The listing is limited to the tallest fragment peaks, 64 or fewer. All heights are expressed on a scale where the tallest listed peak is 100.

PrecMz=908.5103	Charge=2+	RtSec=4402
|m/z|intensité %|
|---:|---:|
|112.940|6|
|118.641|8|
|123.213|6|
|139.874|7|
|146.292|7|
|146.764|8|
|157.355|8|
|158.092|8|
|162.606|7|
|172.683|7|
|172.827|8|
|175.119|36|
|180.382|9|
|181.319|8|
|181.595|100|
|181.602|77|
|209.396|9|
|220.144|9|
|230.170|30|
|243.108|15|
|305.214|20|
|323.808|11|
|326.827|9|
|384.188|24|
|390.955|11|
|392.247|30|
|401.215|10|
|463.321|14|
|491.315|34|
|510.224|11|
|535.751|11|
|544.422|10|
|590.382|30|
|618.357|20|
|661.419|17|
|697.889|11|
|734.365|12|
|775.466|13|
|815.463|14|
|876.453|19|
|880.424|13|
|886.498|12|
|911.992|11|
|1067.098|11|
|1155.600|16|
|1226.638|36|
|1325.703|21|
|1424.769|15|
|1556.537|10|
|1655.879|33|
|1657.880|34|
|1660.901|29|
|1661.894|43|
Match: [+304.2071]-SVVAGGPEVTLTPER (99%)
Theoretical neutral mass: 1815.0063 Da | Precursor mass error: -0.1 ppm | Intensity explained: 34% | Backbone bonds with an ion: 8 of 14 | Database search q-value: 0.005 | From protein: D-2-hydroxyglutarate dehydrogenase, mitochondrial (D2hgdh, Q8CIM3) | Position in protein: 51-65 | Protein's organism: Mus musculus | Measured neutral mass: 1815.006 Da | Stretches of unproven order: P7-E8, V9-T12, P13-E14
Matched peaks: y12 at 1226.638, y1 at 175.119, b2 at 491.315, b1 at 392.247, b3 at 590.382, y3-17 at 384.188, y13 at 1325.703, tag ion at 305.214, b4 at 661.419, y11 at 1155.600, y14 at 1424.769, y7 at 815.463, a2 at 463.321, b6 at 775.466, y3 at 401.215, y1-17 at 158.092

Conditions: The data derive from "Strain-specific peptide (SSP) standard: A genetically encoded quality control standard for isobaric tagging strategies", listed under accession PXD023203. Taxonomy: Mus musculus. Mouse liver proteins digested with trypsin, peptides labelled with TMTpro 16-plex, pooled 1:1 across channels, C18 SPE; Orbitrap Eclipse LC-MS with hrMS2, SPS-MS3 or RTS-MS3 acquisition, with or without FAIMS. Experimental condition: material: liver; mixed channels: liver from 8 mouse strains (129S1/SvImJ, A/J, C57BL/6J, CAST/EiJ, NOD/ShiLtJ, NZO/HlLtJ, PWK/PhJ, WSB/EiJ). Enzyme used for proteolysis: trypsin. MS/MS on Orbitrap Eclipse, fragmentation by HCD.